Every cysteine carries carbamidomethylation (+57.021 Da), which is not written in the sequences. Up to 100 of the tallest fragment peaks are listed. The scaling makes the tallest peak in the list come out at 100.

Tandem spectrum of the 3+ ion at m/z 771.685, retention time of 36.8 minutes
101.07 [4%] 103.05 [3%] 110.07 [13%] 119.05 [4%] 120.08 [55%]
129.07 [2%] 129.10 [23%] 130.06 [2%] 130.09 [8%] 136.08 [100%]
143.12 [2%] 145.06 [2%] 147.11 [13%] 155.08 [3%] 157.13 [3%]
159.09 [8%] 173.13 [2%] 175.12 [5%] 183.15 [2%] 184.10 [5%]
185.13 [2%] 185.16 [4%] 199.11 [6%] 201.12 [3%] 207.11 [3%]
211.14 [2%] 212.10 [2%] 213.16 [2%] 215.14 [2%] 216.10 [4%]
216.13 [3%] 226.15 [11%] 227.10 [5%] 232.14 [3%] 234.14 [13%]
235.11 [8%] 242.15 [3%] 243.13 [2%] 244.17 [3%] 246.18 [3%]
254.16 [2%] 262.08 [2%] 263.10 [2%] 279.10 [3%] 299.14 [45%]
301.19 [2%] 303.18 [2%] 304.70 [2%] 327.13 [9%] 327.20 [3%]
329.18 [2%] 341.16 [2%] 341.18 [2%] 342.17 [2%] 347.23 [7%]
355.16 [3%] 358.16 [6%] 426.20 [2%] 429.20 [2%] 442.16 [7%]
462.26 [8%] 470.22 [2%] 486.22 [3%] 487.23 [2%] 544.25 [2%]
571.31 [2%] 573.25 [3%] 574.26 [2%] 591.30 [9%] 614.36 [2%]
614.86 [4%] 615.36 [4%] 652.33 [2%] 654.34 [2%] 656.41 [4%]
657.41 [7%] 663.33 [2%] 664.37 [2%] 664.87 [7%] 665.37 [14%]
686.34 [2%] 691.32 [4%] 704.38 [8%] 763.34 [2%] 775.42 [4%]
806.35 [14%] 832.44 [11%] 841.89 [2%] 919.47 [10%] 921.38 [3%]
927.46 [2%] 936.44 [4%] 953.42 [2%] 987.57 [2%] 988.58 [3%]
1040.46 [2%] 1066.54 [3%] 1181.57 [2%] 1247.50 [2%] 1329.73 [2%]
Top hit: YYDPKTCGFDFSGALEDISK [99%]
PTMs: only the fixed ones; Chemical formula: C104H149N23O35S; Organism: Mus musculus; Neutral mass: 2312.033 Da; Residues whose order the peaks leave open: P4-F9
Fragment matches:
101.07,internal-GA-28
120.08,immonium F
129.07,internal-GA
129.10,y1-18
130.09,y1-17
136.08,immonium Y
145.06,internal-SG
147.11,y1
157.13,internal-AL-28
173.13,internal-IS-28
185.13,internal-AL
201.12,internal-IS
207.11,internal-FS-28
215.14,internal-LE-28
216.10,internal-SGA
216.13,y2-18
226.15,internal-PK
234.14,y2
235.11,internal-FS
242.15,internal-GAL
243.13,internal-LE
262.08,internal-TC
263.10,internal-FD
279.10,internal-YD
299.14,a2
327.13,b2
327.20,internal-PKT
329.18,internal-SGAL
341.18,internal-DPK
347.23,y3
358.16,internal-LED
429.20,internal-ALED
442.16,b3
462.26,y4
487.23,internal-PKTC
544.25,internal-PKTCG
591.30,y5
691.32,internal-PKTCGF
704.38,y6
775.42,y7
832.44,y8
919.47,y9
936.44,y17^2+
1040.46,b18^2+
1066.54,y10
1181.57,y11
1247.50,b10

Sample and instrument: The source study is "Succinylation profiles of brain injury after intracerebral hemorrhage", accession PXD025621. Species of origin: Mus musculus. The protease here was trypsin. Measured on Q Exactive HF (HCD).